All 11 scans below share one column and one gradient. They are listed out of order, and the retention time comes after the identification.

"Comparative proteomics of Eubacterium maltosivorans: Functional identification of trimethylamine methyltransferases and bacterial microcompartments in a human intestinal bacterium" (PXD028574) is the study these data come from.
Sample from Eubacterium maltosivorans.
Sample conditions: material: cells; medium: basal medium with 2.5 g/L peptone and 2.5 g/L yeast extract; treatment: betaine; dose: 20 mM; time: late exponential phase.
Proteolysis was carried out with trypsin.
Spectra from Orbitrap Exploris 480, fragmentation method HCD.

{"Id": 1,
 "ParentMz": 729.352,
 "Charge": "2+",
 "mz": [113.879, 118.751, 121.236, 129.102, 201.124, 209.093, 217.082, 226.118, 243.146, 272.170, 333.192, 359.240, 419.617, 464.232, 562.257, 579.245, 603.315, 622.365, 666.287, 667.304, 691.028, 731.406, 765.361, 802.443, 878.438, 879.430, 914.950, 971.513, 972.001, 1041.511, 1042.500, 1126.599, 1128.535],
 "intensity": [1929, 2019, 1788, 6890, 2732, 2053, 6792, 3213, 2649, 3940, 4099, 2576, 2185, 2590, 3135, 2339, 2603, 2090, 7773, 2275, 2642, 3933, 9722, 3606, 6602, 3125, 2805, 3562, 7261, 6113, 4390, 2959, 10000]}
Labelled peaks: 1128.535: y9; 765.361: y6; 666.287: y5; 129.102: y1-H2O; 217.082: b2; 878.438: y7; 1041.511: y8; 333.192: y2; 562.257: b5-H2O; 879.430: b8; 201.124: internal-IS; 464.232: y3
Best match: TDISYIVSDMWK (secure, 99%)
Eluted at 39.4 min

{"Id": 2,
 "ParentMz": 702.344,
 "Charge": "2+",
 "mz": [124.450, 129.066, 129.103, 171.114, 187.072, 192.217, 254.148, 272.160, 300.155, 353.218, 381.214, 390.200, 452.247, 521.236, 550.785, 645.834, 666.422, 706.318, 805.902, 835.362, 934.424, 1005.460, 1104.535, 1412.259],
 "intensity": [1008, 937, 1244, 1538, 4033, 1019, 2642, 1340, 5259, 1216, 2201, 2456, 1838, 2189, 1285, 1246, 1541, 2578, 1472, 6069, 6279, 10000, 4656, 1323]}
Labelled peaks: 1005.460: y10; 934.424: y9; 835.362: y8; 300.155: b3; 1104.535: y11; 187.072: b2; 706.318: y7; 390.200: y4; 381.214: b4-H2O; 521.236: y5; 452.247: b5-H2O; 171.114: internal-GI; 272.160: a3; 129.103: y1-H2O; 129.066: internal-GA
Best match: EGIVAVENAMGADK (secure, 99%)
Eluted at 23.9 min

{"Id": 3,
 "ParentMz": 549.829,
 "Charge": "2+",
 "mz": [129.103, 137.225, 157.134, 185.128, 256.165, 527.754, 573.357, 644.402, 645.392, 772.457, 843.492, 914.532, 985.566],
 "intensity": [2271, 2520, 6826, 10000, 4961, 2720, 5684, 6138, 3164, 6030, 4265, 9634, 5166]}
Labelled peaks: 185.128: b2; 914.532: y9; 157.134: a2; 644.402: y6; 772.457: y7; 573.357: y5; 985.566: y10; 256.165: b3; 843.492: y8; 129.103: y1-H2O
Best match: LAAAQAALEIK (secure, 99%)
Eluted at 20.5 min

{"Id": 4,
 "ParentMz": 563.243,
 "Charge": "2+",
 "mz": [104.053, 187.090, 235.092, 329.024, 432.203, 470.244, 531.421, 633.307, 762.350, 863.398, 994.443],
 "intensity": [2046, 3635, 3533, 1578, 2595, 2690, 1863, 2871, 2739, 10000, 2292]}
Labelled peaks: 863.398: y7; 235.092: a2; 633.307: y5; 762.350: y6; 470.244: y4; 432.203: y7(2+); 994.443: y8; 104.053: imm M
Best match: MMTEYAHSR (secure, 99%)
Eluted at 7.1 min

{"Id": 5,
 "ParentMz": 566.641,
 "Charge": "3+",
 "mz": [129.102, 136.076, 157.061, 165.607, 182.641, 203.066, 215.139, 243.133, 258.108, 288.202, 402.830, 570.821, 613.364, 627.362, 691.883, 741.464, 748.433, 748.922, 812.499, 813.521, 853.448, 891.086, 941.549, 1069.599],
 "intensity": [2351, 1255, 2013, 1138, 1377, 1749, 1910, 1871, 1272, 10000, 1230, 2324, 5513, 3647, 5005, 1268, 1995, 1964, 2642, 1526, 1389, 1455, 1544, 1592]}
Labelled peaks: 288.202: y2; 613.364: y5; 691.883: y12(2+); 627.362: y11(2+); 812.499: y7; 570.821: y10(2+); 748.433: y13(2+); 215.139: internal-IE-CO; 243.133: internal-IE; 203.066: b2; 1069.599: y9; 941.549: y8; 258.108: internal-QE; 741.464: y6
Best match: SDIEIAQEAKPLDIR (secure, 99%)
Eluted at 24.1 min

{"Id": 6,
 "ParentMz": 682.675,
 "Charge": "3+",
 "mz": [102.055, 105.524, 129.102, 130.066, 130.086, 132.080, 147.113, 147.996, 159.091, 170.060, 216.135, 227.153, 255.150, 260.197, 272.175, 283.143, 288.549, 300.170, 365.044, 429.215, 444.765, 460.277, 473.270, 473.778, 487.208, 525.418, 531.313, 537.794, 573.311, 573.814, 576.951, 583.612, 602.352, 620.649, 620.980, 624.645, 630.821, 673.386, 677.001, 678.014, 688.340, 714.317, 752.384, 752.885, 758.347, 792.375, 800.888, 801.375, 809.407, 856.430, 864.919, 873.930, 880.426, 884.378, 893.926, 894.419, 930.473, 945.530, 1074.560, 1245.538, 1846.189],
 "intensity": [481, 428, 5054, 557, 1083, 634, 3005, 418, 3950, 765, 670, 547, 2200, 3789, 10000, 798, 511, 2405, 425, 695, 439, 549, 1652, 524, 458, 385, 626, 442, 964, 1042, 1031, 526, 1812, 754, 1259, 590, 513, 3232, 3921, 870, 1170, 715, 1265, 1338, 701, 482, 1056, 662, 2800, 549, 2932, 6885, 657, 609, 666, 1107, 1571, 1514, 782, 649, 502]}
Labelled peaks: 272.175: a2; 873.930: y17(2+); 129.102: y1-H2O; 159.091: imm W; 677.001: p-NH3(3+); 260.197: y2; 673.386: y7; 147.113: y1; 864.919: y17-H2O(2+); 809.407: y16(2+); 300.170: b2; 602.352: y6; 473.270: y10(2+); 930.473: y18(2+); 945.530: y10; 752.885: y15(2+) isotope; 752.384: y15(2+); 620.980: y18(3+) isotope; 688.340: y14(2+); 894.419: b17(2+) isotope; 130.086: y1-NH3; 800.888: y16-NH3(2+); 573.814: y12(2+) isotope; 573.311: y12(2+); 620.649: y18(3+); 714.317: b13-NH3(2+); 758.347: b14(2+); 429.215: b3; 216.135: internal-SK; 893.926: b17(2+); 1245.538: b11; 531.313: y5; 884.378: b7-NH3; 460.277: y4; 630.821: y13(2+); 102.055: imm E; 537.794: y11(2+); 444.765: y9(2+)
Best match: WIENKDDAEGSKAAAAELK (secure, 99%)
Eluted at 17.3 min

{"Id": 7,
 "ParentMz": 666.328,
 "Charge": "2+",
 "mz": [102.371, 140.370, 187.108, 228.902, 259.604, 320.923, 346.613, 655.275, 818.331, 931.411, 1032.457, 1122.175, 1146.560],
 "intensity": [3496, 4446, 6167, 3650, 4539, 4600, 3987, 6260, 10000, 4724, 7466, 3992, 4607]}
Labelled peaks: 818.331: y6; 1032.457: y8; 655.275: y5; 187.108: b2; 931.411: y7
Best match: SVLTLYSYDDR (secure, 99%)
Eluted at 26.7 min

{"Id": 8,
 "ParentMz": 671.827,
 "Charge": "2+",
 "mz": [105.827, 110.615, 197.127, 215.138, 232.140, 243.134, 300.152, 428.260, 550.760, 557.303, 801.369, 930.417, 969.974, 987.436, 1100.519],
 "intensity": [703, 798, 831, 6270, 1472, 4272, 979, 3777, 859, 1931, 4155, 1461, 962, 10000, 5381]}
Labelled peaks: 987.436: y9; 215.138: a2; 1100.519: y10; 243.134: b2; 801.369: y7; 428.260: y4; 557.303: y5; 232.140: y2; 930.417: y8; 300.152: internal-LGE; 550.760: y10(2+); 197.127: internal-PV
Best match: EILGEEDEPVGR (secure, 99%)
Eluted at 16.3 min

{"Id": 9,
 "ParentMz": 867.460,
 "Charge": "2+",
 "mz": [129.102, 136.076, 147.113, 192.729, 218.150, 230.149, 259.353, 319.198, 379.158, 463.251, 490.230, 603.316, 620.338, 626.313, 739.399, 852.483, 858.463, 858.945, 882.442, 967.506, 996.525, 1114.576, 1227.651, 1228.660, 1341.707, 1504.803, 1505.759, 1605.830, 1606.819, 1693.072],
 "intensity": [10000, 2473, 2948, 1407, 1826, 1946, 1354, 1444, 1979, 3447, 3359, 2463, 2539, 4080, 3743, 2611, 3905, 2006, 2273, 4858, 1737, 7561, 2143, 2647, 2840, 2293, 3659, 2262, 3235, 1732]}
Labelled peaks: 129.102: y1-H2O; 1114.576: y10; 967.506: y9; 626.313: y6; 858.463: p-H2O(2+); 739.399: y7; 463.251: y5; 490.230: b4-NH3; 1606.819: y14 isotope; 147.113: y1; 1341.707: y12; 1228.660: y11 isotope; 852.483: y8; 620.338: b5; 136.076: imm Y; 603.316: b5-NH3; 882.442: b7; 1605.830: y14; 1227.651: y11; 858.945: p-NH3(2+); 379.158: internal-TYN; 230.149: b2; 218.150: y2; 319.198: y3
Best match: KTYNLFDIIYSGTAK (secure, 99%)
Eluted at 39.5 min

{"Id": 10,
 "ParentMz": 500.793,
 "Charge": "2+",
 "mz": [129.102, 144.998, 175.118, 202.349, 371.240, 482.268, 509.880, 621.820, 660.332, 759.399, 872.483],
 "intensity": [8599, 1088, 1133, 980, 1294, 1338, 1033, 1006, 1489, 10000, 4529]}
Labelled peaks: 759.399: y6; 872.483: y7; 660.332: y5; 175.118: y1
Best match: KIVEELNR (secure, 99%)
Eluted at 8.2 min

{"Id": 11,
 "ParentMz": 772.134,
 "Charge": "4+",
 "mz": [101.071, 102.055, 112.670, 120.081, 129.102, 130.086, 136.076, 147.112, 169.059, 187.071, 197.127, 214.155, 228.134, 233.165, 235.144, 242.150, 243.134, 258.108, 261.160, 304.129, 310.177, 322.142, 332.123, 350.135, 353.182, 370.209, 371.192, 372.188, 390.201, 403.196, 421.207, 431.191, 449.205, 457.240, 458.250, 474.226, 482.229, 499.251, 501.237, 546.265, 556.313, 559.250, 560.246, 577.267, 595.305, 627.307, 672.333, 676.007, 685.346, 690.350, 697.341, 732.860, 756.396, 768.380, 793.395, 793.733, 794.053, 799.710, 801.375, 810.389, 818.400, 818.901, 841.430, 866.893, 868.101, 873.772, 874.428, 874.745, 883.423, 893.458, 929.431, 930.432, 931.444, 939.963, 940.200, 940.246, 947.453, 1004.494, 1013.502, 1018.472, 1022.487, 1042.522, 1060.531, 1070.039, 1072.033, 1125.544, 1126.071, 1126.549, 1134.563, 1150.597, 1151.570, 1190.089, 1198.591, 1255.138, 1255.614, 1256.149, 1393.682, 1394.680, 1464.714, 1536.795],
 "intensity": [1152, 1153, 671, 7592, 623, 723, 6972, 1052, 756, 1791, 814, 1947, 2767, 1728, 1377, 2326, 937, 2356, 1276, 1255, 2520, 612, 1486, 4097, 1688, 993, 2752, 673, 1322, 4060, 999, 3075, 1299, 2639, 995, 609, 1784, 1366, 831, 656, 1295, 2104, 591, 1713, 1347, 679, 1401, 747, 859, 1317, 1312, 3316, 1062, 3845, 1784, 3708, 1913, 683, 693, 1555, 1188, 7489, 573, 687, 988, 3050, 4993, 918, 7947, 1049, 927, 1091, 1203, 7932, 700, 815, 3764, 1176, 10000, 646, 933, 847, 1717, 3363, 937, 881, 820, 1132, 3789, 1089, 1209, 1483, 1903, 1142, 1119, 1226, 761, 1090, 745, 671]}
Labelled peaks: 1013.502: y17(2+); 883.423: y15(2+); 939.963: y16(2+); 120.081: imm F; 818.901: y14(2+); 136.076: imm Y; 874.428: y15-H2O(2+); 350.135: b3; 768.380: y13(2+); 1134.563: y19(2+); 947.453: b8; 1070.039: y18(2+); 732.860: y12(2+); 431.191: b4-H2O; 228.134: internal-VQ; 371.192: internal-IQE; 457.240: y3; 310.177: y2; 258.108: internal-QE; 242.150: internal-QI; 559.250: b5-H2O; 214.155: internal-QI-CO; 1198.591: y20(2+); 187.071: b2; 233.165: internal-IF-CO; 1060.531: b9; 577.267: b5; 353.182: internal-IQE-H2O; 810.389: y14-NH3(2+); 332.123: b3-H2O; 1190.089: y20-NH3(2+); 672.333: b6-H2O; 499.251: internal-QIQE; 390.201: internal-EIF; 690.350: b6; 697.341: y11(2+); 449.205: b4; 556.313: y4; 261.160: internal-IF; 931.444: y16-NH3(2+); 818.400: b7; 1004.494: y8-H2O; 102.055: a1; 101.071: imm Q; 1255.138: y21(2+); 930.432: b8-NH3; 1394.680: y11 isotope; 1150.597: y9; 756.396: y6; 147.112: y1; 893.458: y7; 421.207: a4; 370.209: internal-QIQ; 243.134: internal-EI; 1022.487: y8; 929.431: b8-H2O; 1125.544: y19-H2O(2+); 685.346: y5; 1042.522: b9-H2O; 1126.071: y19-NH3(2+); 1393.682: y11; 169.059: b2-H2O; 676.007: y17(3+); 1464.714: y12; 130.086: y1-NH3; 801.375: b7-NH3; 372.188: internal-NEK; 546.265: y14(3+); 129.102: y1-H2O; 322.142: a3
Best match: EGYVQIQEIFLETAANEKEHAEVFYK (secure, 99%)
Eluted at 42.1 min